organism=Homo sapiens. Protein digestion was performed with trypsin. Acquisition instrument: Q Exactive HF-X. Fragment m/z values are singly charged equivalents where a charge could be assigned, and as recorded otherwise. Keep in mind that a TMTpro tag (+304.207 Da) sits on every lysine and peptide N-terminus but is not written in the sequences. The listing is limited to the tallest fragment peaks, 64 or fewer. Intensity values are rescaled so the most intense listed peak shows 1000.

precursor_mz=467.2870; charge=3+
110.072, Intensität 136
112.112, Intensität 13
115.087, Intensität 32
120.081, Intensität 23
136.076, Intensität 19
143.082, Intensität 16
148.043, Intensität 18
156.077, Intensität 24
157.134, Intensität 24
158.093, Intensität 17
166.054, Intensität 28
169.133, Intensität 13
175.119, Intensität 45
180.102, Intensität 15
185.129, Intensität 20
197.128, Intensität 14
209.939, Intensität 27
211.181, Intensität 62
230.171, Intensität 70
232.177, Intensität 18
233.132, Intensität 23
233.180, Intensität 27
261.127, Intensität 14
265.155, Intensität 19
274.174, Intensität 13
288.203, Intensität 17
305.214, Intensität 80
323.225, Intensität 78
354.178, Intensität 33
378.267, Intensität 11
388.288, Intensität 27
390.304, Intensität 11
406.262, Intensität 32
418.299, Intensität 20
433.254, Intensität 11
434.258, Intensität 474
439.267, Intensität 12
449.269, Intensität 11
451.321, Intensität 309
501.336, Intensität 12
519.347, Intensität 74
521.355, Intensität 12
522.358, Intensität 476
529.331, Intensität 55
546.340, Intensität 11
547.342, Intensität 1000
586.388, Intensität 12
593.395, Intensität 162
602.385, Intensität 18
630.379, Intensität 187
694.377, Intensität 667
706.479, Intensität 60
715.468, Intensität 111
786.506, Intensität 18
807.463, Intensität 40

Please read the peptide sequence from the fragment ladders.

Precursor m/z = 467.2870, charge = 3+, neutral mass = 1398.839 Da.

y series from the C-terminal end, starting value H2O + H+ (19.018):
y1 451.321: +432.303 = K(+304.21)
y2 522.358: +71.037 = A
y3 593.395: +71.037 = A
y4 706.479: +113.084 = L/I
Difference between MH+ and the last y ion: 693.37 = unidentified residues

b-ion ladder, read starting at the N-terminus, from a single proton (1.007):
b1 434.258: +433.251 = E with the terminal +304.21
b2 547.342: +113.084 = L/I
b3 694.377: +147.035 = M(+15.99)
b4 807.463: +113.086 = L/I
From the last b ion to the whole peptide (MH+ - H2O): 574.37 = unidentified residues

EIM[+15.9949]LAAK, calculated mass 1398.840 Da, is the peptide that was matched. The ladders do not distinguish L from I.

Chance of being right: 99%
Peak labels: [(547.342, "b2+"), (694.377, "b3+"), (522.358, "y2+"), (434.258, "b1+"), (451.321, "y1+"), (630.379, "b3-CH4SO+"), (593.395, "y3+"), (305.214, "intact tag"), (519.347, "a2+"), (706.479, "y4+"), (529.331, "b2-H2O+"), (807.463, "b4+"), (115.087, "internal-AA-CO"), (406.262, "a1+"), (157.134, "internal-LA-CO"), (233.132, "internal-IM[+15.9949]-CO"), (185.129, "internal-LA"), (143.082, "internal-AA"), (261.127, "internal-IM[+15.9949]")]